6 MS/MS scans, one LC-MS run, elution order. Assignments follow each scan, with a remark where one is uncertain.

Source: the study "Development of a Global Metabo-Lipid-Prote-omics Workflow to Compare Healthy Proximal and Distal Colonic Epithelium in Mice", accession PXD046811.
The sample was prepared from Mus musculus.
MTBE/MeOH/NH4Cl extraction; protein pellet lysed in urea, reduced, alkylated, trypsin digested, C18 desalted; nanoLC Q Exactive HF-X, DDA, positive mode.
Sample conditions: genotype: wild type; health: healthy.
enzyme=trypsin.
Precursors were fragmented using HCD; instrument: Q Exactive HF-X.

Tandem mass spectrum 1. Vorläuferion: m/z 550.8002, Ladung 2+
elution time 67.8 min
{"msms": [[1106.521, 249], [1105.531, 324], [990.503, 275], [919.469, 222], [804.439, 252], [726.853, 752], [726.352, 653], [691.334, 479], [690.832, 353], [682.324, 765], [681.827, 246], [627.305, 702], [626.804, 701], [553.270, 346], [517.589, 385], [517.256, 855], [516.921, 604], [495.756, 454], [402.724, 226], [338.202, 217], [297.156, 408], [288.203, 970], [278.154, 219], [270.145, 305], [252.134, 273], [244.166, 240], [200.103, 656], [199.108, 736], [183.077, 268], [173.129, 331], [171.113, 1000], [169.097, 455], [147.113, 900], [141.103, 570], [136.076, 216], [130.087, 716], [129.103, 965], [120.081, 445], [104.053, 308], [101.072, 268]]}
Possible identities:
1. KLAAAEGSEPK (45%)
Annotated peaks: y1 +K 147.113; y2 +P 244.166; y5 +GSE 517.256; y1-H2O 129.103; y1-NH3 130.087
Apparently also in the isolation window: TPAQFDADELRGAMK (3+, m/z 550.60): b2 199.108; b3 270.145; y2 278.154; y7 804.439; y8 919.469; y9 990.503; y10 1105.531

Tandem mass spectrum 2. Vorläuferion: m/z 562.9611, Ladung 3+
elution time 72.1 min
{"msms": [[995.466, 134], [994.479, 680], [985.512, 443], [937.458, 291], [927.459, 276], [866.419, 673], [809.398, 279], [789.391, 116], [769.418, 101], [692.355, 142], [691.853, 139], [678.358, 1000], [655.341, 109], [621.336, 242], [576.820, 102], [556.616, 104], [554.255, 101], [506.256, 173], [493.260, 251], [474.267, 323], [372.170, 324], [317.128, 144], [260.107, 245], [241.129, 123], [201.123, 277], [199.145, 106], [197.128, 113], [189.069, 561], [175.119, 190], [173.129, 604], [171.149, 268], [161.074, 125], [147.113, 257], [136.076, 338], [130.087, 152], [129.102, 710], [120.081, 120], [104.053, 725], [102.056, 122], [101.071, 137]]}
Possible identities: none found
Some peaks fit a peptide that may have been co-isolated: MGAGMGFGLER (2+, m/z 563.26): y1 175.119; b2 189.069; b3 260.107; b4 317.128; y4 474.267; y5 621.336; y6 678.358; y7 809.398; y8 866.419; y9 937.458; y10 994.479

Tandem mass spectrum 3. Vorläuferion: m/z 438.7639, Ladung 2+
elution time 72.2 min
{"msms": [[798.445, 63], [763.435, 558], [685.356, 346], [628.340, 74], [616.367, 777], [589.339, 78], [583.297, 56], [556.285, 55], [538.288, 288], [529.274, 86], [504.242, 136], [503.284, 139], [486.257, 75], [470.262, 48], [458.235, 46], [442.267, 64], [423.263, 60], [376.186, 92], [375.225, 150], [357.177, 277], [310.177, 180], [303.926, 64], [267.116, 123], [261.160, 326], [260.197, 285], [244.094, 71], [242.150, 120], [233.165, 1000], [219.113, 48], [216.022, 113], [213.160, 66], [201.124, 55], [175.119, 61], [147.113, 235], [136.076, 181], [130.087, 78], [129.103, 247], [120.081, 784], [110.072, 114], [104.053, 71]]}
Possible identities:
1. IFLQDIK (98%)
Error: +1.8 ppm
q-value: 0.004
Annotated peaks: y1 +K 147.113; y2 +I 260.197; y3 +D 375.225; y4 +Q 503.284; y5 +L 616.367; y6 +F 763.435; b2 +IF 261.160; y1-H2O 129.103; y1-NH3 130.087; y4-NH3 486.257; a2 233.165; int. LQ 242.150; int. QD 244.094; int. LQD 357.177; int. LQDI 470.262; int. FLQD 504.242; F immonium 120.081

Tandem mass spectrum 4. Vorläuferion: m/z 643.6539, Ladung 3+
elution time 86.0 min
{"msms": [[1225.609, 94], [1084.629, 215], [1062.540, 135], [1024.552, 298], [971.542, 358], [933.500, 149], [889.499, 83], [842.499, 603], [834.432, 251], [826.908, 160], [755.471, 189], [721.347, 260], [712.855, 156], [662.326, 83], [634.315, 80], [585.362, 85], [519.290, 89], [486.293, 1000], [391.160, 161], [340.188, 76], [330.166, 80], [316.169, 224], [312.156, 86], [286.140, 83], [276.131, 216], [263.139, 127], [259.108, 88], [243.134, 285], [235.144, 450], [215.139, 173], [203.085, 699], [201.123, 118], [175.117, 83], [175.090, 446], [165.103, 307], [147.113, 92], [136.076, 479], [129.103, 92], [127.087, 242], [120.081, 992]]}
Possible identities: not identified
Some peaks fit a peptide that may have been co-isolated: AMLESIGVPLEK (2+, m/z 643.86): y1 147.113; b2 203.085; b3 316.169; y4 486.293; y5 585.362; y7 755.471; y8 842.499; y9 971.542; y10 1084.629

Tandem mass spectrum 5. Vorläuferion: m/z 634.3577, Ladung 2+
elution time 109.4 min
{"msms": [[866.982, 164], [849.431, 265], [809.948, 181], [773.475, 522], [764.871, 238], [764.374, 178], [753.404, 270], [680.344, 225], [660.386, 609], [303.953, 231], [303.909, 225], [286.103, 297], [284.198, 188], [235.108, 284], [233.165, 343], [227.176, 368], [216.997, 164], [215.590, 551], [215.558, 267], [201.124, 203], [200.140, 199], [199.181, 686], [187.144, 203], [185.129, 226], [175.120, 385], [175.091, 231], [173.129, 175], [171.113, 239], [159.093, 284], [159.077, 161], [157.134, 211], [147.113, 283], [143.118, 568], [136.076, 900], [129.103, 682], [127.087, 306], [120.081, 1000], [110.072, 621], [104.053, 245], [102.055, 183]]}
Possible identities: no peptide assigned

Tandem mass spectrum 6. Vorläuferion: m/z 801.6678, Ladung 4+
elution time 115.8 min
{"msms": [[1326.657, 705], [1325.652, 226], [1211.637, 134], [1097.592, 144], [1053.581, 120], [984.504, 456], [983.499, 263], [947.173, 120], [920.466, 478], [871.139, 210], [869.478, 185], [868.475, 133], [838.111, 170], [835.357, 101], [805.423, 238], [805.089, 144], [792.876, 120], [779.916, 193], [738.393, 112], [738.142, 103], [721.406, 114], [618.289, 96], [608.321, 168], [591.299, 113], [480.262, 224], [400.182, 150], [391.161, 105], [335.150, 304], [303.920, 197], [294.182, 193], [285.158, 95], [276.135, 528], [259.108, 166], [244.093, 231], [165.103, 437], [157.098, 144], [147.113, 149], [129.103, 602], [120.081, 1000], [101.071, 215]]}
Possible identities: no confident match
Some peaks fit a peptide that may have been co-isolated: FQDNLDFIQWFK (2+, m/z 800.89): y1 147.113; b2 276.135; y2 294.182; b3 391.161; y3 480.262; y4 608.321; b5 618.289; y5 721.406; y6 868.475; y7 983.499; y10 1325.652